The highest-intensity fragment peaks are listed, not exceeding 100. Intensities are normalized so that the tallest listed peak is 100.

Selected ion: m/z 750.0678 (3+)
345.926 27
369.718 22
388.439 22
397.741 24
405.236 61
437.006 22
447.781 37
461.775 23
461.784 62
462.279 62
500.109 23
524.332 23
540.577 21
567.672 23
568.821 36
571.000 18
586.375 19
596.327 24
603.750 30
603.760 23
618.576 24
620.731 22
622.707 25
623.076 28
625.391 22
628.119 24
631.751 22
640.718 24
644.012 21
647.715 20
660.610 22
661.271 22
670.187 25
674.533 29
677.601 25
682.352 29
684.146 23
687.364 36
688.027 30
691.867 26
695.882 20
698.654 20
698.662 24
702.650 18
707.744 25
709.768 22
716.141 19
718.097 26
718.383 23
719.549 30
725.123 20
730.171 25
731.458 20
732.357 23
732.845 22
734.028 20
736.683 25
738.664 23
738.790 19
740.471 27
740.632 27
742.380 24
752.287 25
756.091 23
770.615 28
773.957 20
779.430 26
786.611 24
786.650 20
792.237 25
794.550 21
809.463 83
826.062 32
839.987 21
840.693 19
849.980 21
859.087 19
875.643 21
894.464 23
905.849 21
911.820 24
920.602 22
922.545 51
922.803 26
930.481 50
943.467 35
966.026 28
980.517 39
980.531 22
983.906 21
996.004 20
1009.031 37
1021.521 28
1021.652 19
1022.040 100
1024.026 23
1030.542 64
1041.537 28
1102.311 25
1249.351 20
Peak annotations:
779.43 → y7
894.46 → y8
1041.54 → y9
369.72 → b7++
809.46 → b8
405.24 → b8++
922.55 → b9
461.78 → b9++
568.82 → b11++
930.48 → b17++
1030.54 → b19++
1021.52 → b19-H2O++
1022.04 → b19-NH3++
Candidate sequences:
  VTRPNAVALVDAFDFKDVTLG 90%
Formula: C102H162N26O31 | Calculated mass: 2247.1899 Da | Error: -3.7 ppm | Explained intensity: 22% | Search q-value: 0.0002 | Observed mass: 2247.182 Da | Stretches of unproven order: V1-V7, V10-D11, F15-D17, V18-T19, L20-G21

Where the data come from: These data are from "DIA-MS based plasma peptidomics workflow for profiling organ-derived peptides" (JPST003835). The sample was obtained from Mus musculus. Experimental condition: material: liver; extract: endogenous peptide extract. No protease step here; the peptides were measured undigested. The mass spectrometer used for acquisition was timsTOF HT.